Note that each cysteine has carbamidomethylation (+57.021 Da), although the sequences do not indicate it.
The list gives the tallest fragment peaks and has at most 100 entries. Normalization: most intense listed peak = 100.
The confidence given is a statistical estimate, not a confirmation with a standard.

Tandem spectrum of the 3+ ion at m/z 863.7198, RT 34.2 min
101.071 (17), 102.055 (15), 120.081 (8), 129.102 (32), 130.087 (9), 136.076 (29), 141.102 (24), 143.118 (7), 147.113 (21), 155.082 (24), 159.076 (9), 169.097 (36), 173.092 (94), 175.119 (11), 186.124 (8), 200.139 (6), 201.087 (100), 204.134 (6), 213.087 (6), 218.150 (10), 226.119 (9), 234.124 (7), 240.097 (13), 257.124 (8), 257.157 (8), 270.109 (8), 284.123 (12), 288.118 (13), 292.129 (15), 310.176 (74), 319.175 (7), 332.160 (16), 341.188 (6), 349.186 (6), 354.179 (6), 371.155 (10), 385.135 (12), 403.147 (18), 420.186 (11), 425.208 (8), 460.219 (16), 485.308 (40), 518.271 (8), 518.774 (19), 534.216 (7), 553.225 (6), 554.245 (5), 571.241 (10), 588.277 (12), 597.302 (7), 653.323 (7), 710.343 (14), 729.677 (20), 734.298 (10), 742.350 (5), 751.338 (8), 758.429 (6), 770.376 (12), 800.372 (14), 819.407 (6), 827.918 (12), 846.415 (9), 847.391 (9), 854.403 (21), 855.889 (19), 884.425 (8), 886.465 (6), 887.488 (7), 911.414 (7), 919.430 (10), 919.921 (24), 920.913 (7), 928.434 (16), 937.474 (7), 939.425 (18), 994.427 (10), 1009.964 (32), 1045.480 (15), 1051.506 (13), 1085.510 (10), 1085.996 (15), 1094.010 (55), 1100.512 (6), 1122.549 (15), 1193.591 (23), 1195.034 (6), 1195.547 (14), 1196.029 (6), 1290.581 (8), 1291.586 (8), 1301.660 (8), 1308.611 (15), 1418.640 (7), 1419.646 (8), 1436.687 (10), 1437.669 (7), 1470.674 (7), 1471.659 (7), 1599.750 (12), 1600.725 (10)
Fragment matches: 147.113 -> y1 +K, 310.176 -> y2 +Y, 425.208 -> y3 +D, 554.245 -> y4 +E, 710.343 -> y5 +R, 937.474 -> y7 +NL, 1051.506 -> y8 +N, 1122.549 -> y9 +A, 1193.591 -> y10 +A, 597.302 -> y10^2, 1308.611 -> y11 +D, 1436.687 -> y12 +Q, 1599.750 -> y13 +Y, 800.372 -> y13^2, 928.434 -> y15^2 +QQ, 1009.964 -> y16^2 +Y, 1045.480 -> y17^2 +A, 1094.010 -> y18^2 +P, 1195.034 -> y20^2 +SD, 201.087 -> b2 +AE, 288.118 -> b3 +S, 403.147 -> b4 +D, 571.241 -> b6 +PA, 734.298 -> b7 +Y, 129.102 -> y1-H2O, 130.087 -> y1-NH3, 1291.586 -> y11-NH3, 1419.646 -> y12-NH3, 855.889 -> y14-NH3^2, 919.430 -> y15-H2O^2, 919.921 -> y15-NH3^2, 1085.510 -> y18-NH3^2, 270.109 -> b3-H2O, 385.135 -> b4-H2O, 553.225 -> b6-H2O, 173.092 -> a2, 141.102 -> internal PA-CO, 169.097 -> internal PA, 213.087 -> internal DP, 257.124 -> internal QQ, 284.123 -> internal DPA, 292.129 -> internal YQ, 332.160 -> internal PAY, 371.155 -> internal SDPA, 420.186 -> internal YQQ, 460.219 -> internal PAYQ, 588.277 -> internal PAYQQ, 751.338 -> internal PAYQQY, 101.071 -> immonium Q, 102.055 -> immonium E, 136.076 -> immonium Y
Top hit: AESDPAYQQYQDAANNLREDYK
Estimated confidence: 99%
Mods: none; Formula: C110H161N31O42; Share of listed intensity explained: 67%; Bond coverage: 18 of 21; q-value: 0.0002; Source protein: Protein disulfide-isomerase (PDIA4, F6WGL8); Protein's organism: Equus caballus

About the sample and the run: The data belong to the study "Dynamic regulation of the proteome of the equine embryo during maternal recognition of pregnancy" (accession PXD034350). The sample was prepared from Equus caballus. Sample details: material: embryo (conceptus). Digest: trypsin. Spectra from Q Exactive HF, fragmentation method HCD.